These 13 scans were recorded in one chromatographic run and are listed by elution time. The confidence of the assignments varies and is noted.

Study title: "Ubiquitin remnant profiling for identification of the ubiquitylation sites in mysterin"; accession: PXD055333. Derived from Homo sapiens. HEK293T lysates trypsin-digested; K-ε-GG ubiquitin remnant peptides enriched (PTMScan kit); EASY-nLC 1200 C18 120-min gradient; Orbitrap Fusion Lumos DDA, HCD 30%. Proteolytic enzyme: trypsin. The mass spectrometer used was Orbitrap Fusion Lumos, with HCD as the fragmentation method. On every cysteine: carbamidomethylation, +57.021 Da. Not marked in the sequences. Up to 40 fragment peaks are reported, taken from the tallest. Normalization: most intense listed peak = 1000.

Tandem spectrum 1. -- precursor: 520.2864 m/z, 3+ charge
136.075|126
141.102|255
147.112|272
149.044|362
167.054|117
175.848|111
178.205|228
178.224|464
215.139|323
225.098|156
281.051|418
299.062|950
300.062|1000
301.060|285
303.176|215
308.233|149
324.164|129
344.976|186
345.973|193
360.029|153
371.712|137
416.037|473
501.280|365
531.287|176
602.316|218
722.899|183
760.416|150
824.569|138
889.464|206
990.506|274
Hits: {"K(gg)LNVTEQEKIDK": "90%"}
Chemical formula: C66H115N19O24; Matched intensity: 13%
Explained peaks: y8 = 990.51; y1 = 147.11; y10(2+) = 602.32; y7 = 889.46; y6 = 760.42

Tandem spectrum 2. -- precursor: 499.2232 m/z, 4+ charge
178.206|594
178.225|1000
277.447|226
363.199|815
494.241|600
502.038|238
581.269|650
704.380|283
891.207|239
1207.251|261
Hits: {"CGHETQETK(gg)DLSMSTR": "60%", "none of these": "40%"}
Explained peaks: y3 = 363.20; y5 = 581.27; y4 = 494.24

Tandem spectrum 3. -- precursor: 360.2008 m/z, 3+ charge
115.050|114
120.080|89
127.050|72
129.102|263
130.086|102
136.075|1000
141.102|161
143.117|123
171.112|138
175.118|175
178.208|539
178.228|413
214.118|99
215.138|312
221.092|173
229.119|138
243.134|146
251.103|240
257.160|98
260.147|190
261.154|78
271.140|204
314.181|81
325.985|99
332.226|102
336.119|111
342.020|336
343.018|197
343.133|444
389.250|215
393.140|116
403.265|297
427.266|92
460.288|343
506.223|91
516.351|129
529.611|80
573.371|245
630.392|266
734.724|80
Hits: {"LGDYGLAK(gg)K": "98%"}
Chemical formula: C48H79N13O15; Matched intensity: 38%
Explained peaks: immonium Y = 136.08; y3 = 460.29; y5 = 630.39; y1-18 = 129.10; y4 = 573.37; y2 = 389.25; b2 = 171.11; a2 = 143.12; int. GDYG = 393.14; int. GDY = 336.12; y1-17 = 130.09; int. LAK(gg) = 427.27; b5 = 506.22

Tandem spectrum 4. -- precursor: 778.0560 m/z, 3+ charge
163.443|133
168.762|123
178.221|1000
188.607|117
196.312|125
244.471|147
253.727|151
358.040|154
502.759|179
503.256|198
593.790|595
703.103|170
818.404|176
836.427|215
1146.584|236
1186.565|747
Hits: {"APVQPQQSPAAAPGGTDEK(gg)PSGK": "30%", "APVQPQQSPAAAPGGTDEKPSGK(gg)": "25%", "none of these": "45%"}
Explained peaks (first sequence): y11 = 1186.57; y11(2+) = 593.79; b12 = 1146.58; b8 = 836.43; b8-18 = 818.40

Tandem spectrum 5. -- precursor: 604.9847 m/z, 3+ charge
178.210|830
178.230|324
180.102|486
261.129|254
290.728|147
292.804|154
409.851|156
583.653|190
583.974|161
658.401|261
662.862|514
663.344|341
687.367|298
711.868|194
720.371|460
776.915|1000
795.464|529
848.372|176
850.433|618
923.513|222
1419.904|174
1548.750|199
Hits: {"IM(ox)LDSSNLQHQK(gg)IR": "99%"}
Chemical formula: C75H129N25O25S; Matched intensity: 55%
Explained peaks: y12(2+) = 776.92; y13(2+) = 850.43; y5 = 795.46; y10(2+) = 662.86; y11(2+) = 720.37; y4 = 658.40; b2 = 261.13; y6 = 923.51; y11-17(2+) = 711.87; precursor-64(3+) = 583.65

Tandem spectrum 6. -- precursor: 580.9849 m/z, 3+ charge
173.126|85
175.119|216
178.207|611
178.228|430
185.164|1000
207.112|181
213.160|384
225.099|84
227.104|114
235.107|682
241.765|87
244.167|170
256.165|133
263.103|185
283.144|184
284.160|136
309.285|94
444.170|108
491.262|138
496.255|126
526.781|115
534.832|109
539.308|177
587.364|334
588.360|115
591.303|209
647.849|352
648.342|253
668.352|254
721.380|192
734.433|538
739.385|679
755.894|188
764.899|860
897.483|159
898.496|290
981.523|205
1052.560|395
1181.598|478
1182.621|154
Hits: {"LVSFLEAK(gg)AENLHR": "99%"}
Chemical formula: C77H125N23O23; Matched intensity: 60%
Explained peaks: a2 = 185.16; y12(2+) = 764.90; int. SF = 235.11; y6 = 739.39; y9 = 1181.60; y8 = 1052.56; b2 = 213.16; y10(2+) = 647.85; y5 = 668.35; y1 = 175.12; y9(2+) = 591.30; y7 = 981.52; y11(2+) = 721.38; y12-18(2+) = 755.89; int. SF-28 = 207.11; y4 = 539.31; y7(2+) = 491.26; y8(2+) = 526.78

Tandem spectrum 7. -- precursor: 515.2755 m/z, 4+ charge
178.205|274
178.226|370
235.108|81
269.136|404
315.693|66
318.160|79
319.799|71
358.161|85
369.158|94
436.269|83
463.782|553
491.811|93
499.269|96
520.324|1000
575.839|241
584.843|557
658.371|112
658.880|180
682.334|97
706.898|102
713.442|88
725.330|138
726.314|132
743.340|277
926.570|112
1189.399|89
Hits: {"QWALEDFEIGRPLGK(gg)GK": "70%", "QWALEDFEIGRPLGKGK(gg)": "20%"}
Explained peaks (first sequence): y9(2+) = 520.32; y10(2+) = 584.84; y8(2+) = 463.78; b6 = 743.34; y10-18(2+) = 575.84; b6-18 = 725.33; b6-17 = 726.31; y8 = 926.57; y11(2+) = 658.37; y12-18(2+) = 706.90; b4 = 499.27; b3-17 = 369.16; y6 = 713.44; int. LED = 358.16

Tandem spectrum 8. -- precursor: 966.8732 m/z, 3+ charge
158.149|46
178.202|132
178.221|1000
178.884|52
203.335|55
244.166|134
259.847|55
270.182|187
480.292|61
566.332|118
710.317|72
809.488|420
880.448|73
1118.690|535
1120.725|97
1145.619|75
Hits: {"VGILLDEASGVNK(gg)NQQPVLPAGLQVPK": "60%", "none of these": "40%"}
Explained peaks: y11 = 1118.69; y8 = 809.49; b3 = 270.18; y2 = 244.17; int. PAGLQV = 566.33

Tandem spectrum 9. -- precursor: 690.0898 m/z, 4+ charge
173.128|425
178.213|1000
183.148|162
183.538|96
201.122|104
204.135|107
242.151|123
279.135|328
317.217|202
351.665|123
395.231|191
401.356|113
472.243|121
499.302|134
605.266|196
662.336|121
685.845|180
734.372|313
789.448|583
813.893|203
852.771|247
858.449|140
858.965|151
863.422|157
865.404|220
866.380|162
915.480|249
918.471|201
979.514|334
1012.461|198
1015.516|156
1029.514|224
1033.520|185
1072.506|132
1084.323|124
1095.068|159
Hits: {"GFRDEPYFK(gg)EELVDEPFLDLGK": "90%"}
Chemical formula: C127H185N29O40; Matched intensity: 27%
Explained peaks: y7 = 789.45; y3 = 317.22; b8 = 1012.46; b5 = 605.27; y7(2+) = 395.23; y9 = 1033.52; precursor-17(4+) = 685.85; y9-18 = 1015.52; b6(2+) = 351.67; y2 = 204.14

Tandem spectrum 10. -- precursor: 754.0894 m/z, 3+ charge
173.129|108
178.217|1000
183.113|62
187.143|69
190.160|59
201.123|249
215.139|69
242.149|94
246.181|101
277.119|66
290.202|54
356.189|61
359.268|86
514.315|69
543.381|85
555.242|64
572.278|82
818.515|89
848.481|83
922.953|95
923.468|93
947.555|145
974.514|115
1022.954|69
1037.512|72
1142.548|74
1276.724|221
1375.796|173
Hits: {"LSLTDNQIVSK(gg)EFQALIVK": "90%"}
Chemical formula: C101H170N26O32; Matched intensity: 37%
Explained peaks: b2 = 201.12; y10 = 1276.72; y11 = 1375.80; y8 = 947.56; a2 = 173.13; y2 = 246.18; y7 = 818.52; y3 = 359.27; y5 = 543.38; b2-18 = 183.11

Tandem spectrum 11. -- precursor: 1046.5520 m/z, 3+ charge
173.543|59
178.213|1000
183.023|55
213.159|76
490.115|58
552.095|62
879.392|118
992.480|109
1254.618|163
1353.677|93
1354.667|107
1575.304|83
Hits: {"VILSTNIAETSITINDVVYVIDSCK(gg)QK": "60%", "none of these": "40%"}
Explained peaks: y9 = 1254.62; y6 = 879.39; y7 = 992.48; y23-17(2+) = 1354.67; y10 = 1353.68; b2 = 213.16

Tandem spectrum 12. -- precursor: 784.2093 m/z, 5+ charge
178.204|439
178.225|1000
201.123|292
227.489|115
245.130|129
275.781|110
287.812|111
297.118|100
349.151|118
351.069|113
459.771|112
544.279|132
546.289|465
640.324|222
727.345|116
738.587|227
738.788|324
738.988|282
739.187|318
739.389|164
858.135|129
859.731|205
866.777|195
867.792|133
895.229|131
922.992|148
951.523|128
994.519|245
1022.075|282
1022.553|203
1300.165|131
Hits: {"EVPFADLSNMEIGMK(gg)VALEGLRPTIPPGISPHVCK": "60%", "none of these": "40%"}
Explained peaks: y10(2+) = 546.29; y33(5+) 13C = 738.79; y33(5+) 13C3 = 739.19; a2 = 201.12; y33(5+) 13C2 = 738.99; y9 = 994.52; y33(5+) = 738.59; y5 = 640.32; b5 = 544.28

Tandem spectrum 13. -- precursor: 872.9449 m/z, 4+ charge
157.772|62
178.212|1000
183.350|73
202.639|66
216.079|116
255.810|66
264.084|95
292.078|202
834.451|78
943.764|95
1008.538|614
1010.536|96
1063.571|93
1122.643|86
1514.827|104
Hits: {"CMLDAALATLNTHGK(gg)ENVNSLLPVFEEFLK": "60%", "none of these": "40%"}
Explained peaks: y8 = 1008.54; b2 = 292.08; y16(2+) = 1010.54; a2 = 264.08